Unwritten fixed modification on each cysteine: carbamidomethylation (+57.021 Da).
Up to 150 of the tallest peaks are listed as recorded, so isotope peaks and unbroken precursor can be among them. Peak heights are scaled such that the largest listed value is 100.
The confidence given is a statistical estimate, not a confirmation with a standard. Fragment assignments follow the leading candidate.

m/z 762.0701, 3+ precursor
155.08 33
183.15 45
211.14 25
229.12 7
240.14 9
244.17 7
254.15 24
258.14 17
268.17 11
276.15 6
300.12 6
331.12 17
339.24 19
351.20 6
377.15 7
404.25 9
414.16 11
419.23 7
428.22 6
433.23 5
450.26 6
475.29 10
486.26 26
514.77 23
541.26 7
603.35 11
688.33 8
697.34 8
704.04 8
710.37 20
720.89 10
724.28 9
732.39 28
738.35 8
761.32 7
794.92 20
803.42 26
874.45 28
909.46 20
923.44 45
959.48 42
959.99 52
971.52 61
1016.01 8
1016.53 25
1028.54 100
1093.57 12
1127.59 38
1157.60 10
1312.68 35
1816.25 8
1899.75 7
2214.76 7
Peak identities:
* 276.15 = y2 +EK
* 404.25 = y3 +K
* 475.29 = y4 +A
* 603.35 = y5 +Q
* 732.39 = y6 +E
* 803.42 = y7 +A
* 874.45 = y8 +A
* 971.52 = y9 +P
* 486.26 = y9²⁺
* 1028.54 = y10 +G
* 514.77 = y10²⁺
* 1127.59 = y11 +V
* 1312.68 = y13 +GQ
* 720.89 = y14²⁺ +K
* 959.48 = y18²⁺
* 1016.01 = y19²⁺ +L
* 254.15 = b3 +VGP
* 697.34 = b7
* 1157.60 = b11
* 258.14 = y2-H2O
* 450.26 = b5-H2O
* 155.08 = int(GP)
* 183.15 = int(PL-CO)
* 211.14 = int(PL)
* 240.14 = int(PAA)
* 268.17 = int(GPL)
* 331.12 = int(TND)
* 377.15 = int(NDF)
* 541.26 = int(PLTND)
* 688.33 = int(PLTNDF)
* 959.99 = y18²⁺+i
What it could be: {"VGPLTNDFKGQVGPAAEQAKEK": 0.99}
Mods: none
Elemental formula: C100H162N28O33
Calculated monoisotopic mass: 2283.1859 Da
Precursor mass error: +1.1 ppm
Share of listed intensity explained: 73%
Source protein: Apolipoprotein A-I (APOA1, B5XBH3)
Protein's organism: Salmo salar

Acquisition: Sample origin: Salmo salar. Recorded for this sample: material: blood plasma. Proteolytic enzyme: trypsin. The spectra were recorded on Q Exactive.